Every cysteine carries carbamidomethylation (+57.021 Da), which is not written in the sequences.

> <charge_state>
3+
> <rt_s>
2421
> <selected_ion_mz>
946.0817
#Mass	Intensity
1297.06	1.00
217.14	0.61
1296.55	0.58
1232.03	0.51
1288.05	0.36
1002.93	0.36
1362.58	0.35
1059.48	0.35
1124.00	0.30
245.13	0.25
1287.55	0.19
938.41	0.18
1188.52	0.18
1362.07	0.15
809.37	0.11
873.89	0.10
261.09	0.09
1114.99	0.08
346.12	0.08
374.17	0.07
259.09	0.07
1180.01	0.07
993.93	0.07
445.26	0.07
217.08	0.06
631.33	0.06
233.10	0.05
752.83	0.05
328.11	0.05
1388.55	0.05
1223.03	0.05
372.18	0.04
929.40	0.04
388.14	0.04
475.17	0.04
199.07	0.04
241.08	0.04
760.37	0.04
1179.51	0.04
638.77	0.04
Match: IMESEEIEEELVEEEEEEGEGGRR, probability 0.99
Molecular formula: C114H182N30O52S
Share of listed intensity explained: 100%
Bond coverage: 15 of 23
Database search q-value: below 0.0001
Source protein: Putative ATP-binding cassette protein (CTHT_0067790, G0SGW3)
Species: Chaetomium thermophilum
Neutral mass: 2835.223 Da
Fragment assignments:
internal ES-H2O: 199.07
internal ES: 217.08
a2: 217.14
internal ME-CO: 233.10
internal EE-H2O: 241.08
b2: 245.13
internal EE: 259.09
internal ME: 261.09
internal ESE-H2O: 328.11
internal ESE: 346.12
y7-NH3++: 372.18
b3: 374.17
internal EEE: 388.14
y4: 445.26
internal ESEE: 475.17
y6: 631.33
y11++: 638.77
y13++: 752.83
y7: 760.37
y14++: 809.37
y15++: 873.89
y16-H2O++: 929.40
y16++: 938.41
y17-H2O++: 993.93
y17++: 1002.93
y18++: 1059.48
y19-H2O++: 1114.99
y19++: 1124.00
y20-H2O++: 1179.51
y20-NH3++: 1180.01
y20++: 1188.52
y21-H2O++: 1223.03
y21++: 1232.03
y22-H2O++: 1287.55
y22-NH3++: 1288.05
y22++: 1296.55
y22++ isotope: 1297.06
y23++: 1362.07
y23++ isotope: 1362.58
y12-NH3: 1388.55

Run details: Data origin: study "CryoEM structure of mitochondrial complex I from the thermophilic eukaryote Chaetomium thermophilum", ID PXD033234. Material from Thermochaetoides thermophila was analysed. Protein digestion was performed with trypsin. Instrument: Orbitrap Fusion Lumos; fragmentation: HCD.